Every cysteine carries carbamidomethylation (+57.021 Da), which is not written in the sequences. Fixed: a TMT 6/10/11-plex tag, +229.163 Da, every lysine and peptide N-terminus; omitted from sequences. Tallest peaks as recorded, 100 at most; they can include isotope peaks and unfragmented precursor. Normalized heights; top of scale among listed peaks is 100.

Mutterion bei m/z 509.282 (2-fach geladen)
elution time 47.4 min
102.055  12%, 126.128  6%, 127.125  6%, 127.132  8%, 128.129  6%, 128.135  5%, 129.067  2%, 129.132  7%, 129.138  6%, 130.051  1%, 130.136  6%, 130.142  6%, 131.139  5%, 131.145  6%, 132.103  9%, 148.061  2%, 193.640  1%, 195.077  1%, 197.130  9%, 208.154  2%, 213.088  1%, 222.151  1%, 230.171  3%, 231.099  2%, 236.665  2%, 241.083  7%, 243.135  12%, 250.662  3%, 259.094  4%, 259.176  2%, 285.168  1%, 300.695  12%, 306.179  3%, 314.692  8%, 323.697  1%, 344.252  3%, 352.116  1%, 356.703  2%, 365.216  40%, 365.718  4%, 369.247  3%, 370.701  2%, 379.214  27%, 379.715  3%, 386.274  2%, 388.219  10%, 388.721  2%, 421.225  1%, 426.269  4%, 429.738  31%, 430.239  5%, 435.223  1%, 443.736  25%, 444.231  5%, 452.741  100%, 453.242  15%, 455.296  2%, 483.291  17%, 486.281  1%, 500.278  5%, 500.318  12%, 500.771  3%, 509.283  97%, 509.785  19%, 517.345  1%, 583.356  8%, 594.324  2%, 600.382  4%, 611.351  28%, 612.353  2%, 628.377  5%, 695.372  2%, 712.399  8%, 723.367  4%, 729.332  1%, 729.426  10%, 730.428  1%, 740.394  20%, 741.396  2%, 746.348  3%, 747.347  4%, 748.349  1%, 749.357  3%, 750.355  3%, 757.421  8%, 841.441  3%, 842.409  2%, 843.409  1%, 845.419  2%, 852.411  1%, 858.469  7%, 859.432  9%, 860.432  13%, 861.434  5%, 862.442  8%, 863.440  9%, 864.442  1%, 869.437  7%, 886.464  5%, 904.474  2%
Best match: RGGQEEI, very likely, 90%
Modified residues: only the fixed ones
Elemental formula: C39[13C]4H73N12[15N]O15
Share of listed intensity explained: 53%
Backbone bonds with an ion: 5 of 6
Protein: RQC P-site tRNA stabilizing factor (rqcP, B8FZC2)
Protein positions: 84-90
Organism: Desulfitobacterium hafniense
Fragment matches: 102.055 (imm E), 126.128 (reporter), 127.125 (reporter), 127.132 (reporter), 128.129 (reporter), 128.135 (reporter), 129.132 (reporter), 129.138 (reporter), 130.136 (reporter), 130.142 (reporter), 131.139 (reporter), 131.145 (reporter), 132.103 (y1), 230.171 (cleaved tag), 243.135 (y2-H2O), 306.179 (b4-NH3 2+), 314.692 (b4 2+), 370.701 (b5-NH3 2+), 379.214 (b5 2+), 379.715 (b5 2+ iso1), 386.274 (b1), 426.269 (b2-NH3), 435.223 (b6-NH3 2+), 443.736 (b6 2+), 483.291 (b3-NH3), 500.278 (parent-H2O 2+), 500.318 (b3), 500.771 (parent-NH3 2+), 509.283 (parent 2+), 509.785 (parent 2+ iso1), 600.382 (a4), 611.351 (b4-NH3), 612.353 (b4-NH3 iso1), 628.377 (b4), 729.426 (a5), 730.428 (a5 iso1), 740.394 (b5-NH3), 741.396 (b5-NH3 iso1), 757.421 (b5), 858.469 (a6), 869.437 (b6-NH3), 886.464 (b6)

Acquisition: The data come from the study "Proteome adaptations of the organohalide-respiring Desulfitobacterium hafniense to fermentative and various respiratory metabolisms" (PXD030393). Sample source (organism): Desulfitobacterium hafniense DCB-2. Recorded for this sample: strain: DCB-2; material: cells; extract: OFF-Gel peptide fraction; fraction: 02. Digestion enzyme: trypsin. Peptides were fragmented with HCD and the spectra were recorded on Orbitrap Fusion Lumos.